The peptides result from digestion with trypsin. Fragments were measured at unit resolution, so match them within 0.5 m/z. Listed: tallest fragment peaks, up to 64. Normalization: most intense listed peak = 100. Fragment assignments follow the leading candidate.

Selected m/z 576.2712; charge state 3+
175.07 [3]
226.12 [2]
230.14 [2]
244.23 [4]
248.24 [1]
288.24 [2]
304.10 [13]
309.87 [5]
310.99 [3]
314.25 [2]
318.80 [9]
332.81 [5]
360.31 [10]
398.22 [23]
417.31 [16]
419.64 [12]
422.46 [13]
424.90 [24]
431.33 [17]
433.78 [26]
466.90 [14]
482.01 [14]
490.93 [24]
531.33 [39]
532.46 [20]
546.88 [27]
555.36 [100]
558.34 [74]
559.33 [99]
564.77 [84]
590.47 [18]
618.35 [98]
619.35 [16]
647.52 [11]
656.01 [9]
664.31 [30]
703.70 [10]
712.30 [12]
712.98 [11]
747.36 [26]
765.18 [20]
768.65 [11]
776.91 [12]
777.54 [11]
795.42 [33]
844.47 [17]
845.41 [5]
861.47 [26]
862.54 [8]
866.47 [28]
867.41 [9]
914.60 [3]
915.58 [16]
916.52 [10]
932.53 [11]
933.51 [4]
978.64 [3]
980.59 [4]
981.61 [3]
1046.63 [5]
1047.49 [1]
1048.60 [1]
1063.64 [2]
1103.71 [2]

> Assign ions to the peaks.
175.07 y1 +R
304.10 y2 +E
417.31 y3 +I
531.33 y4 +N
618.35 y5 +S
309.87 y5 2+
747.36 y6 +E
861.47 y7 +N
431.33 y7 2+
932.53 y8 +A
466.90 y8 2+
1063.64 y9 +M
288.24 b2 +MR
664.31 b5 +QTF
332.81 b5 2+
795.42 b6 +M
866.47 b7 +A
433.78 b7 2+
980.59 b8 +N
490.93 b8 2+
555.36 b9 2+ +E
656.01 b11 2+ +SN
712.30 b12 2+ +I
776.91 b13 2+ +E
844.47 y7-NH3
422.46 y7-H2O 2+
424.90 b7-H2O 2+
482.01 b8-H2O 2+
398.22 b3-H2O or b6 2+
619.35 y5 13C
845.41 y7-NH3 13C
862.54 y7 13C
867.41 b7 13C
933.51 y8 13C
981.61 b8 13C

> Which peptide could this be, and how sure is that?
MRQTFMANESNIER
How sure: confident

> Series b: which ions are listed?
b2, b5, b6, b7, b8, b9, b11, b12 and b13.

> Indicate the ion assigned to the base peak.
m/z 555.36, ion b9 2+, the first 9 residues (MRQTFMANE), charge 2+.

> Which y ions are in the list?
y1, y2, y3, y4, y5, y6, y7, y8 and y9.